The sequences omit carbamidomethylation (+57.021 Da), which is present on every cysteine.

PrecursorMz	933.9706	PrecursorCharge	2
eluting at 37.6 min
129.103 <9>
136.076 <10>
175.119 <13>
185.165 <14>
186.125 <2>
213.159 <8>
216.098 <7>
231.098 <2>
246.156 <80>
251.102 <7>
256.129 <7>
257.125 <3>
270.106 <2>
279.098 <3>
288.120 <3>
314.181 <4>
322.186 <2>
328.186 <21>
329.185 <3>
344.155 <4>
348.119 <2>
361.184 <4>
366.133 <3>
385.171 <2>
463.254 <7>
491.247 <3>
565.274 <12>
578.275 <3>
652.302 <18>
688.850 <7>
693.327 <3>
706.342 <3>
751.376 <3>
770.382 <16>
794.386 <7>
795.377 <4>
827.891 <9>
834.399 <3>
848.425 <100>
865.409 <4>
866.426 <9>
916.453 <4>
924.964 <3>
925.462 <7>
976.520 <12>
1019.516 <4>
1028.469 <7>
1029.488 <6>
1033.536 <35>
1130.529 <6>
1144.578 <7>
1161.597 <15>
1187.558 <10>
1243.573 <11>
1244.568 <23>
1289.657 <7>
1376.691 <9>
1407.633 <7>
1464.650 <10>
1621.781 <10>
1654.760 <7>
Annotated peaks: 175.119 (y1); 246.156 (y2); 361.184 (y3); 565.274 (y5); 652.302 (y6); 751.376 (y7); 848.425 (y8); 976.520 (y9); 1033.536 (y10); 1161.597 (y11); 1289.657 (y12); 1376.691 (y13); 688.850 (y13^2); 770.382 (y14^2); 1654.760 (y15); 827.891 (y15^2); 213.159 (b2); 328.186 (b3); 491.247 (b4); 578.275 (b5); 706.342 (b6); 834.399 (b7); 1019.516 (b9); 1621.781 (b15); 344.155 (y3-NH3); 1144.578 (y11-NH3); 185.165 (a2); 463.254 (a4); 924.964 (prec-H2O^2); 925.462 (prec-NH3^2); 186.125 (int. GK); 216.098 (int. SQ); 251.102 (int. YS); 257.125 (int. QQ); 279.098 (int. DY); 314.181 (int. QGK); 136.076 (immonium Y)
Shortlist:
  LVDYSQQGKPVSGFDAR | confident
Modified residues: none
Chemical formula: C82H127N23O27
Cleavages seen: 14 of 16
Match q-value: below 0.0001
Protein: Lipoprotein (MXAN_3957, Q1D5D6)
Position in protein: 214-230
Organism: Myxococcus xanthus
Residues the ladder does not order: L1-V2, G13-F14

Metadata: The material is from Myxococcus xanthus DK 1622. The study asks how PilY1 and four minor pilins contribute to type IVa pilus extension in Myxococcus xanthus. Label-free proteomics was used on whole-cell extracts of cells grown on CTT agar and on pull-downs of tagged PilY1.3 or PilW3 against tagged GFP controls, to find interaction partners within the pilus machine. Experimental condition: strain: DK1622 derivative. The protein sample was treated with trypsin for digestion. The peptides were measured on Q Exactive.